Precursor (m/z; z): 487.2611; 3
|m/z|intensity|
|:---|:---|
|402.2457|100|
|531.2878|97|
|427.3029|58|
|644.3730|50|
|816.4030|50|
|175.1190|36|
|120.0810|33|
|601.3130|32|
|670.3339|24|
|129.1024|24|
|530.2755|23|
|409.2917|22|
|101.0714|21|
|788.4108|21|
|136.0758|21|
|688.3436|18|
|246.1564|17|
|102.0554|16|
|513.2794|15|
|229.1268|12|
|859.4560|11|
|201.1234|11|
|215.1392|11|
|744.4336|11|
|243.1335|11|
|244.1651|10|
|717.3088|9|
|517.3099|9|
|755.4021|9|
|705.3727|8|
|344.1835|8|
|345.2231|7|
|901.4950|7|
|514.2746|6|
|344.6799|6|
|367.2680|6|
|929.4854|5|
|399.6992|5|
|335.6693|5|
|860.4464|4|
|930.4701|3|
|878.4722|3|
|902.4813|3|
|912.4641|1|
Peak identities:
175.1190 → y1 +R
246.1564 → y2 +A
345.2231 → y3 +V
402.2457 → y4 +G
531.2878 → y5 +E
644.3730 → y6 +L
859.4560 → y8 +SQ
530.2755 → b4
601.3130 → b5 +A
688.3436 → b6 +S
344.6799 → b6^2
816.4030 → b7 +Q
929.4854 → b8 +L
229.1268 → y2-NH3
513.2794 → y5-H2O
755.4021 → y7-NH3
670.3339 → b6-H2O
335.6693 → b6-H2O^2
399.6992 → b7-H2O^2
912.4641 → b8-NH3
788.4108 → a7
901.4950 → a8
215.1392 → internal LE-CO
243.1335 → internal LE
101.0714 → Q immonium
102.0554 → E immonium
Best candidate: MRLEASQLEGVAR
ID confidence: 99%
PTMs: none
Chemical formula: C60H106N20O20S
Mass error: +0.1 ppm
Matched intensity: 71%
Backbone bonds with an ion: 9 of 12
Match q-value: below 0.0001
Precursor neutral mass: 1458.761 Da
Order not fixed by the main ion series: M1-E4

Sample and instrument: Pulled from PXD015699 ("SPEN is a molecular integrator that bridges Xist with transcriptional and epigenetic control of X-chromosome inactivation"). Origin (species): Mus musculus. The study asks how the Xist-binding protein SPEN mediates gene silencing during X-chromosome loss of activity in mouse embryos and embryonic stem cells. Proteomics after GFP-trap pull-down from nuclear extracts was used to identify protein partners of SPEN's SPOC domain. Conditions of this sample: material: nuclear extract; extract: GFP-trap immunoprecipitate. Proteins were cut into peptides with trypsin. The instrument in this experiment was Q Exactive HF-X; ions were fragmented by HCD.